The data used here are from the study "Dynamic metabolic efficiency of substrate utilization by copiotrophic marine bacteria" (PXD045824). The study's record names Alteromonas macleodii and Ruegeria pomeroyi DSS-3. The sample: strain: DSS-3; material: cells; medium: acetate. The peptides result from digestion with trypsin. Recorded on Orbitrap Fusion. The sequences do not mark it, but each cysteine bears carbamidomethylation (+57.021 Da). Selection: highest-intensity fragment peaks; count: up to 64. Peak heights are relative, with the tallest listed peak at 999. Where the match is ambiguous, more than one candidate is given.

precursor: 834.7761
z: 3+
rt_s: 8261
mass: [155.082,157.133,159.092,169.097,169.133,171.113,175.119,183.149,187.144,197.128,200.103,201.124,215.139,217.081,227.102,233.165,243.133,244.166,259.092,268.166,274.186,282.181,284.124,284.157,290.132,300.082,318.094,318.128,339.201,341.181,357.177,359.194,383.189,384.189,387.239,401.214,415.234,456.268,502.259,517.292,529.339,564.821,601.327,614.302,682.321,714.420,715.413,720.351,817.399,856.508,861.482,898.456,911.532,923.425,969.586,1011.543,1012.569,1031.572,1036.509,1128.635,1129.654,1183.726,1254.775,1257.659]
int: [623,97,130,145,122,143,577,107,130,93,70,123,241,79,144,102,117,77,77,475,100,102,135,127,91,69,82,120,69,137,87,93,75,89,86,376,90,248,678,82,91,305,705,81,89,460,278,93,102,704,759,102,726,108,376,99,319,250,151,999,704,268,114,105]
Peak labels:
y1: 175.119
y3: 401.214
y4: 502.259
y6: 714.420
y7: 861.482
y9: 1031.572
y10: 1128.635
y10++: 564.821
y11: 1257.659
b4: 359.194
b6: 601.327
b9: 898.456
b10: 1011.543
y3-NH3: 384.189
b3-H2O: 284.157
b4-H2O: 341.181
PA internal: 169.097
IG internal: 171.113
SI internal: 201.124
IE-CO internal: 215.139
SE internal: 217.081
EP internal: 227.102
IE internal: 243.133
EE internal: 259.092
PGL internal: 268.166
PAL internal: 282.181
PGLF internal: 415.234
Shortlist:
* TSIGIEEPALFSEPGLFLVTPER [confident]
Modifications: none; Chemical formula: C115H180N26O36; Precursor error: +0.4 ppm; Explained intensity: 52%; Bond coverage: 12 of 22; From protein: Thioredoxin domain-containing protein (SPO1160, Q5LU95); Taxon: Ruegeria pomeroyi; Precursor neutral mass: 2501.306 Da; Residues whose order the peaks leave open: T1-G4, I5-E6, E7-A9, F11-S12, G15-L16, L18-V19, P21-E22
Probable second peptide in the scan: GPEMATLLPLMQVIR/2 at m/z 834.96, with b2 155.082, b3 284.124, y7 856.508, y8 969.586, y10 1183.726